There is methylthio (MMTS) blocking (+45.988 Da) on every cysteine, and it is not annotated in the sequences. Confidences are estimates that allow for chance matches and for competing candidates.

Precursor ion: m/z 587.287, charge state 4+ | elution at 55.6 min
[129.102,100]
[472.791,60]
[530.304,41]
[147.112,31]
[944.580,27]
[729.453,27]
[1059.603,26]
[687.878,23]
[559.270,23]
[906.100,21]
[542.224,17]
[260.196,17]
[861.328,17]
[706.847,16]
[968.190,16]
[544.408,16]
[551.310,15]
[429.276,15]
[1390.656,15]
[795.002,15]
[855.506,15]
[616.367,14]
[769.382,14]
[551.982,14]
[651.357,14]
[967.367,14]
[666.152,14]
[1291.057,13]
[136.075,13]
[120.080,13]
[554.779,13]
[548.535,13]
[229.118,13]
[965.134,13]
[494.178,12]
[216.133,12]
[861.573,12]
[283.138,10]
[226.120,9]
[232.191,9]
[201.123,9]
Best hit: SSHTEMNGQSDIDSKLDQLLK
Assignment confidence: high, 90%
Monoisotopic mass: 2345.1169 Da | Bond coverage: 9 of 20 | Residues the ladder does not order: S1-E5, M6-Q9, S10-I12, D17-L19
Explained peaks: y1-H2O (129.102); y8++ (472.791); y9++ (530.304); y1 (147.112); y8 (944.580); y6 (729.453); y9 (1059.603); y12++ (687.878); b5 (542.224); y2 (260.196); y7++ (429.276); y5 (616.367)

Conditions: Proteins were digested with trypsin. Precursors were fragmented using HCD.